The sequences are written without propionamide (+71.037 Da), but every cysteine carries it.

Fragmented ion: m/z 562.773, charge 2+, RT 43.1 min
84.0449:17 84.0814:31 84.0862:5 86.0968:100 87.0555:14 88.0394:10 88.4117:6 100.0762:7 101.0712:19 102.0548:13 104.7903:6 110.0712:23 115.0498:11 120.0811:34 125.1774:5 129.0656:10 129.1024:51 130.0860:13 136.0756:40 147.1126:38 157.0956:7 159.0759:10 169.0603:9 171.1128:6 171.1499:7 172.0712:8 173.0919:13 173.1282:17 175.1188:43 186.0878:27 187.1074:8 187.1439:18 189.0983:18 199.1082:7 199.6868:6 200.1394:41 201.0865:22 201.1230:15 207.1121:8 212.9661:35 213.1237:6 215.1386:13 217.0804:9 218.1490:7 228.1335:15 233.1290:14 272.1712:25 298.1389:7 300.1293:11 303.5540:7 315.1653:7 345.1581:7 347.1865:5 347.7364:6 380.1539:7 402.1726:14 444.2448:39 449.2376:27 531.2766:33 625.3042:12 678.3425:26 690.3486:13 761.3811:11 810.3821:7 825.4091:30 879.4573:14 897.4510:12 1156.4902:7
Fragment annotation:
y1: 147.11
y4: 444.24
y5: 531.28
y6: 678.34
y7: 825.41
b2: 115.05
b3: 172.07
b4: 300.13
y1-H2O: 129.10
y1-NH3: 130.09
a2: 87.06
int(PAE): 298.14
imm E-H2O: 84.04
imm K-NH3: 84.08
imm Q: 101.07
imm E: 102.05
imm F: 120.08
Putative peptide: GGGQFFSPAEK [firm, 98%]
Mods: none
Calculated mass: 1123.5298 Da
Order not fixed by the main ion series: P8-E10

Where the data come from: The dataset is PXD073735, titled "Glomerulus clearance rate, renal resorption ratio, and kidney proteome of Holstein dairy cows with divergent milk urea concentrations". The specimen is from Bos taurus. The sample: strain: German Holstein; material: kidney cortex and medulla; medium: total mixed ration, 15% crude protein. Protein cleavage by trypsin. These spectra were measured on Q Exactive HF.